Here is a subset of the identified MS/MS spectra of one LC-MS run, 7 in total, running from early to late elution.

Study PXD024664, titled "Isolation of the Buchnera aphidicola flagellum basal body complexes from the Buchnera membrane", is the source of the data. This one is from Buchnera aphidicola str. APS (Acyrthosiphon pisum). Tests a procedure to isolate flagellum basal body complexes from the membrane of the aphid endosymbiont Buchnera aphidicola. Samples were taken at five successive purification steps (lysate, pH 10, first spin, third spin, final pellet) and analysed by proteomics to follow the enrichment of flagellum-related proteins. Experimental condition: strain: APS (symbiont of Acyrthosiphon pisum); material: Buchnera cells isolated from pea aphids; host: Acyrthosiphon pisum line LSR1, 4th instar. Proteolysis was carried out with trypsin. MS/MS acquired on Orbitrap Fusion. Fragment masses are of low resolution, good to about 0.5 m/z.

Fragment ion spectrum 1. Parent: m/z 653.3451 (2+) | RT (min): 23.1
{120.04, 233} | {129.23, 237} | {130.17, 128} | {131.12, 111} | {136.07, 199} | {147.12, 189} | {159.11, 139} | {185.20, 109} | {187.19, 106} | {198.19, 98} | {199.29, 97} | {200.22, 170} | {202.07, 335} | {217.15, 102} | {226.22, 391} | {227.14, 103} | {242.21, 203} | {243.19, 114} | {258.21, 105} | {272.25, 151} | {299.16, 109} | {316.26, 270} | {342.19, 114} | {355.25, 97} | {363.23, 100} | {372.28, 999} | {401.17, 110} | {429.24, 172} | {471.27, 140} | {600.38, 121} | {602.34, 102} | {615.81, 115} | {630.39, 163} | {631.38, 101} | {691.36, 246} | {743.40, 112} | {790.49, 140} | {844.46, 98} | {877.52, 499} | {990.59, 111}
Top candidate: SNNLSVGYVPQK
Confidence in the match: confident
PTMs: none; Calculated monoisotopic mass: 1304.6725 Da; Residues the ladder does not order: S1-N2, G7-Y8, P10-Q11
Annotated peaks:
Y immonium	136.07
y1	147.12
b2-NH3	185.20
b2	202.07
y2-NH3	258.21
b3-NH3	299.16
b3	316.26
y3-NH3	355.25
y3	372.28
a4	401.17
b4	429.24
y4	471.27
y6	691.36
y7	790.49
y8	877.52
y9	990.59

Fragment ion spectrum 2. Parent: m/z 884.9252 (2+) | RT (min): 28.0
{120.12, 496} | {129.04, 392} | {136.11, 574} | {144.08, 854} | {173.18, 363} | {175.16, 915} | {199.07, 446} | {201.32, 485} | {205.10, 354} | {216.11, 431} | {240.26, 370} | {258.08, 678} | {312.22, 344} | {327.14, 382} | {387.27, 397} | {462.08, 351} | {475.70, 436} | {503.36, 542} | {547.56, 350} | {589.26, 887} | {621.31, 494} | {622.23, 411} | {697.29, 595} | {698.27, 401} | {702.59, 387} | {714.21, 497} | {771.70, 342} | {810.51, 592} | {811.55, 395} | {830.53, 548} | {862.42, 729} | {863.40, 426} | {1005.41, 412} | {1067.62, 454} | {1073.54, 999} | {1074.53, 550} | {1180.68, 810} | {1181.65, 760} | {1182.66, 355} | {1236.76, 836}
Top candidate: FGISQYNEQINYHR
Confidence in the match: confident
PTMs: none; Calculated monoisotopic mass: 1767.8329 Da; Residues the ladder does not order: F1-G2, I3-Q5, N11-Y12
Annotated peaks:
Y immonium	136.11
y1	175.16
b2	205.10
y2	312.22
b4-H2O	387.27
y4	589.26
y5	702.59
b7	810.51
b7 isotope	811.55
y6	830.53
b9	1067.62
y8	1073.54
y8 isotope	1074.53
b10	1180.68
b10 isotope	1181.65
y9	1236.76

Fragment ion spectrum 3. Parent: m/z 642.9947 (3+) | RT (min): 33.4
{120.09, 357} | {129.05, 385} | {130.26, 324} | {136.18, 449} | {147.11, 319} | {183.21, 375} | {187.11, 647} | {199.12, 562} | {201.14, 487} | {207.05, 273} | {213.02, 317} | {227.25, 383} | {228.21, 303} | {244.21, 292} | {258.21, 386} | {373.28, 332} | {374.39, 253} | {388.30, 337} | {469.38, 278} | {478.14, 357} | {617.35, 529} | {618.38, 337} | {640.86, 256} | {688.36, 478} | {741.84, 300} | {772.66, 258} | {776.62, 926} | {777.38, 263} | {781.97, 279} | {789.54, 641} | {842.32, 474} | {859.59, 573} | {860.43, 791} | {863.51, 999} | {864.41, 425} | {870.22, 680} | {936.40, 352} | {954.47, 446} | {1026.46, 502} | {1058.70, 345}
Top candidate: MLHSIGLDSLATANDVNR
Confidence in the match: probable
PTMs: none; Calculated monoisotopic mass: 1925.9629 Da; Residues the ladder does not order: M1-L2, H3-S9, N14-D15, V16-R18
Annotated peaks:
y3	388.30
y5	617.35
y6	688.36
y7	789.54
y16²⁺	842.32
y8	860.43
b9	954.47

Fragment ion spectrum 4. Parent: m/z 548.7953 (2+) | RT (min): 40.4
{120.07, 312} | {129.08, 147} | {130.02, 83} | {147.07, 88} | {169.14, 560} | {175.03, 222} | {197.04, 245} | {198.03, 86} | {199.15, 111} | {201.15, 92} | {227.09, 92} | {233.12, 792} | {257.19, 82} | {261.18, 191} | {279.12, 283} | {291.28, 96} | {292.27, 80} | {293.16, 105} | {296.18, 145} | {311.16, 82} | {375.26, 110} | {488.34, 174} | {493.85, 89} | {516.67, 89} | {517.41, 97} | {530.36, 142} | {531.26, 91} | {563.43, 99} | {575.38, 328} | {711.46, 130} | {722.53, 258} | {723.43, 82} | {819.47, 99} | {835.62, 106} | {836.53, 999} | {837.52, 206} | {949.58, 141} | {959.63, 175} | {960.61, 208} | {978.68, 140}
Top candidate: M(ox)INFSSLLR
Confidence in the match: confident
PTMs: oxidation on M1; Calculated monoisotopic mass: 1095.5747 Da; Residues the ladder does not order: S6-L8
Annotated peaks:
y1	175.03
a2	233.12
b2	261.18
b3	375.26
y4	488.34
y5	575.38
y6	722.53
y6 isotope	723.43
y7-NH3	819.47
y7	836.53
y7 isotope	837.52
y8	949.58

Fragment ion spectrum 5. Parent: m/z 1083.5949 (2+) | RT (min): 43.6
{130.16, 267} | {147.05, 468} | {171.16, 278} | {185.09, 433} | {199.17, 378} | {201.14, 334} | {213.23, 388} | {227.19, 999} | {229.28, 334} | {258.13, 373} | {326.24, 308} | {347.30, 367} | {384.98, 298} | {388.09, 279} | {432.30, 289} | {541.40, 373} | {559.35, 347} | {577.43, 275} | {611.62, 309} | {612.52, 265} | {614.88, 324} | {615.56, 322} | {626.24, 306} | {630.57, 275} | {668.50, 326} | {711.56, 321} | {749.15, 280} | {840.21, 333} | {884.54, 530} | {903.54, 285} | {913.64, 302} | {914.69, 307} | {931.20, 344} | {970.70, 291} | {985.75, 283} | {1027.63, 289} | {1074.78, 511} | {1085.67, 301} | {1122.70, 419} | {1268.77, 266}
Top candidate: ILIGSSC(cam)SLLHTPIDLVAEK
Confidence in the match: probable
PTMs: carbamidomethylation on C7; Calculated monoisotopic mass: 2165.1766 Da; Residues the ladder does not order: I3-L10, P13-D15, L16-V17, A18-E19
Annotated peaks:
y1-NH3	130.16
y1	147.05
a2	199.17
b2	227.19
y3	347.30
y5	559.35
y8	884.54
a9	903.54
y18²⁺	970.70
y9	985.75
precursor-H2O²⁺	1074.78
y10	1122.70

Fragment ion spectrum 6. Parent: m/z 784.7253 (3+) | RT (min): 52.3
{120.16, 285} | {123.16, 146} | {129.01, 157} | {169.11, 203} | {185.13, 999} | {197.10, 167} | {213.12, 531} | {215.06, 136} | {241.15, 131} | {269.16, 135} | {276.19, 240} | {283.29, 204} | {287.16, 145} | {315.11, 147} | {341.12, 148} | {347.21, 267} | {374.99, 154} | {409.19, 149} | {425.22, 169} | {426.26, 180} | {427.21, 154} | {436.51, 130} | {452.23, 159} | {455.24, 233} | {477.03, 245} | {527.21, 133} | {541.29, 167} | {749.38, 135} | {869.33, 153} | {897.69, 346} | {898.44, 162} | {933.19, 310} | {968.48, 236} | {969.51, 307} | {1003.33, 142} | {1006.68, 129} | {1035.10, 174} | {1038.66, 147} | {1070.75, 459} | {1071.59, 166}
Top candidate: VIAGFAGGTADAFTLFEM(ox)FDKK
Confidence in the match: probable
PTMs: oxidation on M18; Calculated monoisotopic mass: 2351.1508 Da; Residues the ladder does not order: V1-I2, G8-T9, A10-M18, F19-K22
Annotated peaks:
F immonium	120.16
y1-H2O	129.01
a2	185.13
b2	213.12
y4²⁺	269.16
b4	341.12
y13³⁺	527.21
b6-H2O	541.29
y15²⁺	869.33
y16²⁺	897.69
y17²⁺	933.19
y18²⁺	1006.68
y19²⁺	1035.10
y20²⁺	1070.75

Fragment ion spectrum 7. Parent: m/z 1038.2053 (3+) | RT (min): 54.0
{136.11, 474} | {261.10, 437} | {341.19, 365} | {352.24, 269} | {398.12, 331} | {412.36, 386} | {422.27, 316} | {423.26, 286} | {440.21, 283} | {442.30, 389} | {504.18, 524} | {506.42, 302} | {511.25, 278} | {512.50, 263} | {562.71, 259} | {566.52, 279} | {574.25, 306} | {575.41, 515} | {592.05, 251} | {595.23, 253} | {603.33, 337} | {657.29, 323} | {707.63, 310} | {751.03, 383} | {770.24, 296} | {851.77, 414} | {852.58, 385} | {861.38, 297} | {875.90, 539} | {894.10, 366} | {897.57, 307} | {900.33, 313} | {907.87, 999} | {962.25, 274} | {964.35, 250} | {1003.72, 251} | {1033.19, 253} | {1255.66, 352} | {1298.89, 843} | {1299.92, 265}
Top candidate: YPNEVGPGAYDIHSSNIPSVQSIISLLNK
Confidence in the match: probable
PTMs: none; Calculated monoisotopic mass: 3111.5877 Da; Residues the ladder does not order: Y1-E4, G6-Y10, D11-H13, S15-N16, P18-I24, S25-K29
Annotated peaks:
Y immonium	136.11
y2 or b2	261.10
b4	504.18
y5	574.25
b5	603.33
b13²⁺	707.63
b14²⁺	751.03
b16²⁺	851.77
b17²⁺	907.87
y19²⁺	1033.19
y24²⁺	1255.66
y12	1298.89
y12 isotope	1299.92